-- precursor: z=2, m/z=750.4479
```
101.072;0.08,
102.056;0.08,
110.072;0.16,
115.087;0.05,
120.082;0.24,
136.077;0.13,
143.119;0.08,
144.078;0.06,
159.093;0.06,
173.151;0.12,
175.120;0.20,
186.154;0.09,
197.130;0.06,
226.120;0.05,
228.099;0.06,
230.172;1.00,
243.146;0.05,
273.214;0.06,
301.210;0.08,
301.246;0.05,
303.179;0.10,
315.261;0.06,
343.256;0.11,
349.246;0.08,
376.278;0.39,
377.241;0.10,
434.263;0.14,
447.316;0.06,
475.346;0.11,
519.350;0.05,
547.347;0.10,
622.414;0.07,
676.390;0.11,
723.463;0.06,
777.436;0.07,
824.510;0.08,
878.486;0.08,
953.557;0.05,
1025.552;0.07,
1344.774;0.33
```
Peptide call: [+229.1629]-FGIETTFVK[+229.1629] [almost certain, 99%]
Calculated monoisotopic mass: 1498.8801 Da
Species: Cupriavidus necator
Residues whose order the peaks leave open: none
Explained peaks:
```
101.072;0.08 <unknown>,
102.056;0.08 <immonium E>,
110.072;0.16 <unknown>,
115.087;0.05 <unknown>,
120.082;0.24 <immonium F>,
136.077;0.13 <unknown>,
143.119;0.08 <unknown>,
144.078;0.06 <unknown>,
159.093;0.06 <unknown>,
173.151;0.12 <unknown>,
175.120;0.20 <unknown>,
186.154;0.09 <unknown>,
197.130;0.06 <unknown>,
226.120;0.05 <unknown>,
228.099;0.06 <unknown>,
230.172;1.00 <cleaved tag>,
243.146;0.05 <unknown>,
273.214;0.06 <unknown>,
301.210;0.08 <unknown>,
301.246;0.05 <unknown>,
303.179;0.10 <unknown>,
315.261;0.06 <unknown>,
343.256;0.11 <unknown>,
349.246;0.08 <a1>,
376.278;0.39 <y1>,
377.241;0.10 <b1>,
434.263;0.14 <b2>,
447.316;0.06 <unknown>,
475.346;0.11 <y2>,
519.350;0.05 <a3>,
547.347;0.10 <b3>,
622.414;0.07 <y3>,
676.390;0.11 <b4>,
723.463;0.06 <y4>,
777.436;0.07 <b5>,
824.510;0.08 <y5>,
878.486;0.08 <b6>,
953.557;0.05 <y6>,
1025.552;0.07 <b7>,
1344.774;0.33 <unknown>
```

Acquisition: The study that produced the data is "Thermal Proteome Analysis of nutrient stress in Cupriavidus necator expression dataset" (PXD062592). The sample material stems from Cupriavidus necator H16. Experimental condition: strain: H16; material: cells. Protease: trypsin. The measurements were made on Q Exactive. Fragments with a clear isotope pattern were recalculated as singly charged ions.